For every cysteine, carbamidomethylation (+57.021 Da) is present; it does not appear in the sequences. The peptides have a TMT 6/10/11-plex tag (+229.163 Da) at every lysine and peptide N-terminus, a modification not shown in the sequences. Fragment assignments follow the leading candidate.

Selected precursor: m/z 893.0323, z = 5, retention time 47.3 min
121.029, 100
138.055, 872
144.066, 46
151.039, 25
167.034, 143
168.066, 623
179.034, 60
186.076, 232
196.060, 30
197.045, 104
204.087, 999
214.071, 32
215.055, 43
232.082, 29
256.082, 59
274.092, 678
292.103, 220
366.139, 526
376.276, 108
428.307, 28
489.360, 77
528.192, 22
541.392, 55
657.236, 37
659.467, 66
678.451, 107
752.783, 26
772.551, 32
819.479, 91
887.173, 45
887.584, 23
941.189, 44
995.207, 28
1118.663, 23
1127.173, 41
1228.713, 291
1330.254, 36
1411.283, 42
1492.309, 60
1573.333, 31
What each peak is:
mz,ion
376.276,y1 +K
489.360,y2 +I
659.467,y4 +GL
772.551,y5 +I
887.584,y6 +D
428.307,b2 +VV
541.392,b3 +L
678.451,b4 +H
138.055,ox HexNAc fragment
144.066,ox HexNAc fragment
168.066,ox HexNAc-2H2O
186.076,ox HexNAc-H2O
204.087,ox HexNAc
274.092,ox NeuAc-H2O
292.103,ox NeuAc
366.139,ox HexHexNAc
528.192,ox Hex2HexNAc
657.236,ox HexHexNAcNeuAc
819.479,Y1^3
887.173,Y2^3
941.189,Y3^3
995.207,Y4^3
1127.173,Y0^2
1228.713,Y1^2
1330.254,Y2^2
1411.283,Y3^2
1492.309,Y4^2
1573.333,Y5^2
Peptide matches:
1) VVLHPNYSQVDIGLIK, glycosylated (about 2206 Da of glycan, composition uncertain), taking the precursor as the M+2 isotope peak - highly likely, 90%

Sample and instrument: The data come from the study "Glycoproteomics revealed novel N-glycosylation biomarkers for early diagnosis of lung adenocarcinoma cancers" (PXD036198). Source species: Homo sapiens. Conditions of this sample: material: blood plasma; extract: HILIC-enriched N-glycopeptides, deglycosylated with PNGase F; mixed groups: stage I lung adenocarcinoma and healthy controls. Proteolytic enzyme: trypsin. Fragmentation was carried out by HCD, with Q Exactive HF as the instrument.